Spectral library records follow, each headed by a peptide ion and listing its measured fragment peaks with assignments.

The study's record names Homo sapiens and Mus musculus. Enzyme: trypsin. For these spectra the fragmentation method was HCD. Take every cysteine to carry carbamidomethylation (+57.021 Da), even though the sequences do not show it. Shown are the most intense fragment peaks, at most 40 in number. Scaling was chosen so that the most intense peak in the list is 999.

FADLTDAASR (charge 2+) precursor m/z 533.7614
110.071 67
120.081 999 imm(F)
129.102 86
130.086 49
136.076 41
147.113 66
171.150 26
173.129 28
175.119 77 y1
185.165 39
191.118 395 a2
191.140 18
201.123 62 internal DL-CO
219.112 225 b2
229.119 30 internal DL
262.153 43 y2
272.176 18
333.189 34 y3
334.139 309 b3
404.226 199 y4
419.229 28
421.219 43
449.215 25
519.252 167 y5
525.286 18
602.365 17
620.299 432 y6
651.296 22
715.372 24 y7-H2O
719.410 24
731.387 26
733.383 241 y7
764.377 24
830.399 47 y8-H2O
831.390 28 y8-NH3
846.399 29
848.410 665 y8
868.428 23
901.439 33 y9-H2O
919.447 234 y9
Confidence: 0.99